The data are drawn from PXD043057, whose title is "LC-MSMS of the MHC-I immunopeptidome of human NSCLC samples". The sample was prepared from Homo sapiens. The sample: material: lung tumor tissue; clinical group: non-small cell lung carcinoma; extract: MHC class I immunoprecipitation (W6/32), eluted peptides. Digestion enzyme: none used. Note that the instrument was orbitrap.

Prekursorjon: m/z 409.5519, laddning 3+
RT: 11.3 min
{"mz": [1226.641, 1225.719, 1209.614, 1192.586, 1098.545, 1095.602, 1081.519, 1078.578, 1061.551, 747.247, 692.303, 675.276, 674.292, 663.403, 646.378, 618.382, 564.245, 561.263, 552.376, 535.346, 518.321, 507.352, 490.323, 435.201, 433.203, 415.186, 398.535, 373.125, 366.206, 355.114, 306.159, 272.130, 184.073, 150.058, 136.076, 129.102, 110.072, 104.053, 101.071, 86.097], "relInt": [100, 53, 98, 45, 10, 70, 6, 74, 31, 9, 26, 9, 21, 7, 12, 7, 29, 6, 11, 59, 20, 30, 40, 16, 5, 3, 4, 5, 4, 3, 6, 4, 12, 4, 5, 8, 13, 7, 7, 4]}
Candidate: KRLHQEERM (confidence 0.99)
Molecular formula: C50H87N19O15S
Theoretical neutral mass: 1225.6350 Da
Precursor error: -0.9 ppm
Matched intensity: 44%
Bond coverage: 7 of 8
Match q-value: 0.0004
From protein: Septin-10 (SEPTIN10, Q9P0V9)
Measured neutral mass: 1225.634 Da
Residues the ladder does not order: R2-L3
Fragment annotation:
  86.097 Imm-L/I
  101.071 Imm-Q
  104.053 Imm-M
  110.072 Imm-H
  150.058 y1
  306.159 y2
  415.186 y6^2+
  435.201 y3
  507.352 a4
  518.321 b4-NH3
  535.346 b4
  564.245 y4
  646.378 b5-NH3
  663.403 b5
  674.292 y5-H2O
  675.276 y5-NH3
  692.303 y5
  1081.519 y8-NH3
  1098.545 y8
  1226.641 precursor